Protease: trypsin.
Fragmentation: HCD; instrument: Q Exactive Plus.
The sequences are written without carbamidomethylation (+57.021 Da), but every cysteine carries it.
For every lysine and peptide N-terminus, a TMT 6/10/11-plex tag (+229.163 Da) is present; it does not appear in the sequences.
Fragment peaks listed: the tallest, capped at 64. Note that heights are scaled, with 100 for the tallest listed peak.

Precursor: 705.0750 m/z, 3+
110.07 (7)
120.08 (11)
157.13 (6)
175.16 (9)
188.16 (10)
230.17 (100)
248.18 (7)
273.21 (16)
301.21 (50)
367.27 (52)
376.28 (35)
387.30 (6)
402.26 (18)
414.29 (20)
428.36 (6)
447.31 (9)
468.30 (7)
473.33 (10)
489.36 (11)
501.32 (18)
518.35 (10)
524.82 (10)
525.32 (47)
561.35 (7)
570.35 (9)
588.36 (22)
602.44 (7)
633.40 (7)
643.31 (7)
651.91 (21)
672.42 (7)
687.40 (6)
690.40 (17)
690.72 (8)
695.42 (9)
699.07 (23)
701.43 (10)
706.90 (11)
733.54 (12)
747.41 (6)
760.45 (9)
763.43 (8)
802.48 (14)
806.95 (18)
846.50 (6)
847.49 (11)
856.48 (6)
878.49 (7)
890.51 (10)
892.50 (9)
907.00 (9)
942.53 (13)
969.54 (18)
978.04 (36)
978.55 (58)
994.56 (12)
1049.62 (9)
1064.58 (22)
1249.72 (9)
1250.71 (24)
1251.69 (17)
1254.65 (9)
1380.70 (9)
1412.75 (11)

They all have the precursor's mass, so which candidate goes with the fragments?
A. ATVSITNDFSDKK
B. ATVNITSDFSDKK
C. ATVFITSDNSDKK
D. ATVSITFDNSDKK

The peptide is ATVSITFDNSDKK (D).

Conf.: firm
Ion assignments: intact tag at 230.17 | y2++ at 367.27 | b1+ at 301.21 | y5++ at 525.32 | y1+ at 376.28 | p-H2O+++ at 699.07 | b4+ at 588.36 | b8+ at 1064.58 | y10++ at 806.95 | b2+ at 402.26 | b3+ at 501.32 | a1+ at 273.21 | b6+ at 802.48 | y2+ at 733.54 | y11-H2O++ at 847.49 | y8++ at 706.90 | F immonium at 120.08 | a3+ at 473.33 | b5+ at 701.43 | y5+ at 1049.62 | b4-H2O+ at 570.35 | b11+ at 1380.70 | y12++ at 907.00 | y9++ at 763.43 | y4++ at 468.30 | y11++ at 856.48